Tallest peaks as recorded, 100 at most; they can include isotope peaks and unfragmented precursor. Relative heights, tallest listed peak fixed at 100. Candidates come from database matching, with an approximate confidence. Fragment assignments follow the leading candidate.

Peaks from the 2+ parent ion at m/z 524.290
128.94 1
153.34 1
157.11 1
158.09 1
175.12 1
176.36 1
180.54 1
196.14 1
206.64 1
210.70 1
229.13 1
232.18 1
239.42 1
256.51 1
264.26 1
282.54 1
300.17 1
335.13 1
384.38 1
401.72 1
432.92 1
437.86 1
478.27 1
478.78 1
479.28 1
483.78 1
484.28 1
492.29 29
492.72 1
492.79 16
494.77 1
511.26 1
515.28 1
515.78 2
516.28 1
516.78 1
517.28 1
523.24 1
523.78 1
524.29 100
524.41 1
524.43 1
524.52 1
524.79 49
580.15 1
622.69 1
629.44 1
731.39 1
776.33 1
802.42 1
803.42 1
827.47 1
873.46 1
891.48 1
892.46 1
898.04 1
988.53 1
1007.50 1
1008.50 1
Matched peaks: y(1)-H2O 157.11; y(1)-NH3 158.09; y(1) 175.12; y(2)-NH3 229.13; y(3)-NH3 300.17; b(8)²⁺ 401.72; prec-CH4SO²⁺ 492.29; prec-CH4SO²⁺+i 492.79; prec-H2O²⁺ 515.28; prec-NH3²⁺ 515.78; prec-NH3²⁺+i 516.28; prec²⁺ 524.29; b(7) 731.39; b(8) 802.42; y(9)-CH4SO 827.47; b(9) 873.46; y(9) 891.48
Proposed sequence: RVAAM[Oxidation]SVAAR (about even, 60%); alternatively another sequence or form (about even, 40%)

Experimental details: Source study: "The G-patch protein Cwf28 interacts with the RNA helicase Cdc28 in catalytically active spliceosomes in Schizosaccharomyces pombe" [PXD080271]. The analysed material came from Schizosaccharomyces pombe. Recorded for this sample: strain: h- cwf28-TAP::KanMX4; genotype: Cwf28 C-terminally TAP-tagged; material: tandem affinity purification eluate from cells; treatment: bait: Cwf28-TAP; medium: YE + 5S, 32 °C; extract: tandem affinity purification, tryptic digest. The peptides result from digestion with trypsin. Data were collected with HCD fragmentation on LTQ Orbitrap Elite.